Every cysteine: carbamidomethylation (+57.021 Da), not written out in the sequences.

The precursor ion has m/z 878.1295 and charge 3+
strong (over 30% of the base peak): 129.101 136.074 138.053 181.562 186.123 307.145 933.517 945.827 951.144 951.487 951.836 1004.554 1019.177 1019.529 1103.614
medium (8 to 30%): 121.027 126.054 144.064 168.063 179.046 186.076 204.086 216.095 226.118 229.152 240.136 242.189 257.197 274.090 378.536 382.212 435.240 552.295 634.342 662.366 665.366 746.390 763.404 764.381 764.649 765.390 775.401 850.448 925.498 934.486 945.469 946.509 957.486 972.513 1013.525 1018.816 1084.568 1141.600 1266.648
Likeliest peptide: GKTTYEKYLGPQYVAGITNLKKC (prob. 0.99)
Mods: only the fixed ones
Formula: C119H190N30O35S
Cleavages seen: 11 of 22
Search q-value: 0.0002
Taxon: Homo sapiens
Order not shown by the fragments: G1-K2, T3-L9, P11-Y13, G16-I17, N19-L20
Fragment matches:
  179.046 y1
  307.145 y2
  435.240 y3
  662.366 y5
  763.404 y6
  382.212 y6 2+
  933.517 y8
  1004.554 y9
  1103.614 y10
  746.390 y13 2+
  186.123 b2
  1084.568 b9
  1141.600 b10
  765.390 b13 2+
  850.448 b15 2+
  136.074 imm(Y)

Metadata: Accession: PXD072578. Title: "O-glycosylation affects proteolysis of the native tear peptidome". Sample source (organism): Homo sapiens. Sample details: material: tear fluid; extract: endogenous peptides (10 kDa filtrate). Protease: none. Spectra were recorded on Orbitrap Eclipse using HCD fragmentation.